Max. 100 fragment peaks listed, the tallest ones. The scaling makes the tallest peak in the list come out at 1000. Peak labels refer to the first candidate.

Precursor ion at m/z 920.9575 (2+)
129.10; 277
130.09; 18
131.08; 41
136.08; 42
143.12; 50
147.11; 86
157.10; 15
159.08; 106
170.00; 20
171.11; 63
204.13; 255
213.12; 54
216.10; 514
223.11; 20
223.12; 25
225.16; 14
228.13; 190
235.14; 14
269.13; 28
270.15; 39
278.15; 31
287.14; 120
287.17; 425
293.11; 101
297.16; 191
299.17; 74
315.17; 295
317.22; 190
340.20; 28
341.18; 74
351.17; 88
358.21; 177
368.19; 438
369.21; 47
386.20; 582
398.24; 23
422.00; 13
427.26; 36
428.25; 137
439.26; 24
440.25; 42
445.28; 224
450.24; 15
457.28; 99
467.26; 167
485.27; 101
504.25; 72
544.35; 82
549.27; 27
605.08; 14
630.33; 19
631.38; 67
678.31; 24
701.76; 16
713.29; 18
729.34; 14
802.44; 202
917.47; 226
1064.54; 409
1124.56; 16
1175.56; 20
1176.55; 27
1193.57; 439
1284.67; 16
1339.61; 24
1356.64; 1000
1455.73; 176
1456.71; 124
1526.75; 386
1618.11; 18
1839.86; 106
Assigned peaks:
129.10 → y1-18
130.09 → y1-17
131.08 → a2
136.08 → Y immonium
143.12 → int(VA-28)
147.11 → y1
157.10 → int(GV)
159.08 → b2
171.11 → int(VA)
204.13 → y2
216.10 → b3
228.13 → int(VQ)
287.17 → a4
293.11 → int(YE)
297.16 → b4-18
299.17 → int(QLG)
315.17 → b4
317.22 → y3
358.21 → a5
368.19 → b5-18
386.20 → b5
398.24 → int(VQLG)
427.26 → y4-18
428.25 → y4-17
445.28 → y4
457.28 → a6
467.26 → b6-18
485.27 → b6
544.35 → y5
630.33 → b7-18
631.38 → y6
802.44 → y8
917.47 → y9
1064.54 → y10
1175.56 → y11-18
1176.55 → y11-17
1193.57 → y11
1339.61 → y12-17
1356.64 → y12
1526.75 → y14
Possible identities:
  SAGVAVYEFDGNSVQLGK [0.99]
Formula: C81H125N21O28
Calculated monoisotopic mass: 1839.9003 Da
Precursor error: +0.1 ppm
Protein's organism: Nitrososphaera viennensis
Observed mass: 1839.900 Da

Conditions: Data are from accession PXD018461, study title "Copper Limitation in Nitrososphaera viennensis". Origin (species): Nitrososphaera viennensis EN76. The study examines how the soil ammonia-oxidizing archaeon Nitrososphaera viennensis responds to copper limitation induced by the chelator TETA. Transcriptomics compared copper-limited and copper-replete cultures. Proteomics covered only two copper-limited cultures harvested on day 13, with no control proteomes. The sample: strain: EN76; material: cells; treatment: copper limitation (TETA chelator); time: 13 days; extract: TRIzol protein extract. The protease here was trypsin. Instrument: Q Exactive Plus. Multiply charged fragments may be listed at their singly charged m/z, since the data were charge-deconvoluted.